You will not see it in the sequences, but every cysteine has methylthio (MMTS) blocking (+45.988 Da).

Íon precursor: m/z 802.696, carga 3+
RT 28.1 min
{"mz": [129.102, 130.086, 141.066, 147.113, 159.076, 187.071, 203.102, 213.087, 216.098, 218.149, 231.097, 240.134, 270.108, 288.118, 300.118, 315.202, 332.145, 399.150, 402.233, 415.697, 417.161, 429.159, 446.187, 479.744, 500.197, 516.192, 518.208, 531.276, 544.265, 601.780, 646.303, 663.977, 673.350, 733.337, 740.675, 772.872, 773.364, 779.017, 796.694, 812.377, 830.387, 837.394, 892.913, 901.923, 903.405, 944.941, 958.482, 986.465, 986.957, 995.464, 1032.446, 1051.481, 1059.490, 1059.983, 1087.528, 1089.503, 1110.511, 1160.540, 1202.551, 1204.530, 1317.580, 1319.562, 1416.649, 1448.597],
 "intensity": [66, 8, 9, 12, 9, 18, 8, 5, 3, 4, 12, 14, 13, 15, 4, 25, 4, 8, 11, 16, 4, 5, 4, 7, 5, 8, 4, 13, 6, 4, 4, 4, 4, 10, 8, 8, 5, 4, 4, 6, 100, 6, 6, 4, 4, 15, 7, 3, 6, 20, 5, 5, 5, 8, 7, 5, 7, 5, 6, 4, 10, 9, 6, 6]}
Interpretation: ADTETSQEKVDDEKPSDESPAK (firm)
Calculated monoisotopic mass: 2405.0718 Da; Matched intensity: 90%; Observed mass: 2405.066 Da
Assigned peaks:
- y1-H2O, 129.102
- y1-NH3, 130.086
- y1, 147.113
- a2, 159.076
- b2, 187.071
- TE-CO internal, 203.102
- TE-H2O internal, 213.087
- SQ internal, 216.098
- y2, 218.149
- TE internal, 231.097
- b3-H2O, 270.108
- b3, 288.118
- PSD internal, 300.118
- y3, 315.202
- TET internal, 332.145
- b4-H2O, 399.150
- y4, 402.233
- y8++, 415.697
- b4, 417.161
- PSDE internal, 429.159
- ETSQ internal, 446.187
- y9++, 479.744
- b5-H2O, 500.197
- PSDES internal, 516.192
- b5, 518.208
- y5, 531.276
- y10++, 544.265
- y11++, 601.780
- y6, 646.303
- y7, 733.337
- y20+++, 740.675
- y14++, 772.872
- y21+++, 779.017
- prec-H2O+++, 796.694
- y8-H2O, 812.377
- y8, 830.387
- y16-NH3++, 892.913
- y17++, 944.941
- y9, 958.482
- y18-H2O++, 986.465
- y18-NH3++, 986.957
- y18++, 995.464
- y19-NH3++, 1051.481
- y19++, 1059.983
- y10, 1087.528
- b10, 1089.503
- y20++, 1110.511
- y11, 1202.551
- b11, 1204.530
- y12, 1317.580
- b12, 1319.562
- y13, 1416.649
- b13, 1448.597

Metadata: Source species: Marchantia polymorpha. Digested with trypsin. Mass spectrometer Orbitrap Exploris 480, fragmentation HCD.